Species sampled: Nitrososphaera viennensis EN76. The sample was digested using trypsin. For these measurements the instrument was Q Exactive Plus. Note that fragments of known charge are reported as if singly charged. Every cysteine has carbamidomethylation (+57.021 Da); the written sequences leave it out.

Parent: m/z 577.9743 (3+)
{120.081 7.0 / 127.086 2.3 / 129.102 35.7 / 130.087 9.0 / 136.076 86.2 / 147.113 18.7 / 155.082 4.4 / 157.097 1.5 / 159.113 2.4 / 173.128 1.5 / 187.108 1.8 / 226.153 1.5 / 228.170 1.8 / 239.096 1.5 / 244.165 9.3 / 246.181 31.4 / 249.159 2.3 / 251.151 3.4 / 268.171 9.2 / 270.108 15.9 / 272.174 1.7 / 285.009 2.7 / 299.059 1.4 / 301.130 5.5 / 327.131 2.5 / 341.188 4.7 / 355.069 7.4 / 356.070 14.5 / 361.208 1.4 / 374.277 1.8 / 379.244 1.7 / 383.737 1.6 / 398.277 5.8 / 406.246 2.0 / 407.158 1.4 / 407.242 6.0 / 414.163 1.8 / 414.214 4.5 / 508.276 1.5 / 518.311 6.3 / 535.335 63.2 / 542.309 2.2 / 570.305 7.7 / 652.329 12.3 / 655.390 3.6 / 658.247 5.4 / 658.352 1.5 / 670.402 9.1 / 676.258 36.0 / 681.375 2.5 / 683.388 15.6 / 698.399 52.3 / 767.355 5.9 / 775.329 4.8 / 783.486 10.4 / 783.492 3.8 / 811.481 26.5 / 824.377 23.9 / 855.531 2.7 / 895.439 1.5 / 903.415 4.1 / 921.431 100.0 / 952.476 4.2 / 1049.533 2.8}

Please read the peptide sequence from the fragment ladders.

The precursor m/z of 577.9743 at charge 3+ translates to a neutral mass of 1730.901 Da.

Stepping through the y ions from the C-terminus, beginning from water plus a proton (19.018):
y1 147.113: +128.095 = K
y2 246.181: +99.068 = V
y3 361.208: +115.027 = D
y4 508.276: +147.068 = F
y6 652.329: +144.053 = maybe G + S; order not shown
y7 767.355: +115.026 = D
y8 824.377: +57.022 = G
y9 921.431: +97.054 = P
The last y ion falls 810.48 short of MH+, which corresponds to unidentified residues

From a start of one proton (1.007), the b ions read from the N-terminal end:
b ion 398.277: +397.270 = unidentified residues
b ion 535.335: +137.058 = H
b ion 698.399: +163.064 = Y
b ion 811.481: +113.082 = L/I

These steps get as far as <gap 397.270>HYLPGD<gap 144.053>FDVK, leaving the gaps open. L is written for L/I.

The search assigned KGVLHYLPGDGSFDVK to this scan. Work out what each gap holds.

KGVL weighs 397.269, for the gap of 397.270.
GS weighs 144.053, for the gap of 144.053.
Peptide mass: 1730.899 Da (calculated).

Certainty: almost certain, 99%
Ions assigned:
ion	m/z
immonium F	120.081
internal-PG-CO	127.086
y1-H2O	129.102
y1-NH3	130.087
immonium Y	136.076
y1	147.113
internal-PG	155.082
internal-GV	157.097
y2-H2O	228.170
y2	246.181
internal-LH	251.151
b5++	268.171
internal-PGD	270.108
internal-HY	301.130
internal-PGDG	327.131
b6-NH3++	341.188
y3	361.208
b4	398.277
b7++	406.246
internal-DGSF	407.158
internal-GVLH	407.242
internal-PGDGS	414.163
internal-LHY	414.214
y4	508.276
b5-NH3	518.311
b5	535.335
y6	652.329
a6	670.402
b6-NH3	681.375
b6	698.399
y7	767.355
a7	783.486
b7	811.481
y8	824.377
y9-H2O	903.415
y9	921.431